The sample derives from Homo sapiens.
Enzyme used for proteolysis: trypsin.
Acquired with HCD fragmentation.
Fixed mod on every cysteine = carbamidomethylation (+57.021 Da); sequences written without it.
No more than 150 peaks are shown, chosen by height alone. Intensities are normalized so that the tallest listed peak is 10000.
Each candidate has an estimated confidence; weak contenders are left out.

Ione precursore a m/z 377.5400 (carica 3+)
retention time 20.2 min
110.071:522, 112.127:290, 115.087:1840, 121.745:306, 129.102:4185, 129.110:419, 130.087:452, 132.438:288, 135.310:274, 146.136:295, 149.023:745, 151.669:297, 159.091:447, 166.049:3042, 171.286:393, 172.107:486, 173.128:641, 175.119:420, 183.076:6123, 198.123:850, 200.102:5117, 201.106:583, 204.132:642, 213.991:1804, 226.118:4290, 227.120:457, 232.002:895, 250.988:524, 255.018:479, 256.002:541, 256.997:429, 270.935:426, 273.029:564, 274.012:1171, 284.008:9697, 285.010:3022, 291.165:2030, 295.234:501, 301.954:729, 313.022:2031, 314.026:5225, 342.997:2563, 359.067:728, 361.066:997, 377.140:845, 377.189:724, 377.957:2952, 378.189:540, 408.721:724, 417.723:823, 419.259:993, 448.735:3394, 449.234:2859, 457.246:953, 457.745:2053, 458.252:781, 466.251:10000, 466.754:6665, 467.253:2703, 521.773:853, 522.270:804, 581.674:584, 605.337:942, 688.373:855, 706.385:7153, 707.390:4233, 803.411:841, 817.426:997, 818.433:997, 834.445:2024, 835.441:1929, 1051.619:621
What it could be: {"AQPQTWKSGK": 0.90}
Modified residues: none; Molecular formula: C50H79N15O15; Calculated monoisotopic mass: 1129.5880 Da; Precursor mass error: +9.0 ppm; Backbone bonds with an ion: 7 of 9; Protein: Tripartite motif-containing protein 29 (TRIM29, Q14134); Residues: 555-564; Organism: Homo sapiens; Neutral mass: 1129.598 Da; Order taken from the database: A1-Q2, G9-K10
Interpreted peaks: 129.10 y1-18, 130.09 y1-17, 159.09 imm(W), 172.11 a2, 183.08 b2-17, 198.12 int QP-28, 200.10 b2, 201.11 b2 isotope, 204.13 y2, 226.12 int QP, 227.12 int QP isotope, 291.17 y3, 408.72 y7-18^2, 417.72 y7^2, 419.26 y4, 457.25 y8-18^2, 466.25 y8^2, 466.75 y8^2 isotope, 467.25 y8^2 2nd isotope, 521.77 y9-17^2, 522.27 y9-17^2 isotope, 605.34 y5, 688.37 y6-18, 706.39 y6, 707.39 y6 isotope, 834.45 y7, 835.44 y7 isotope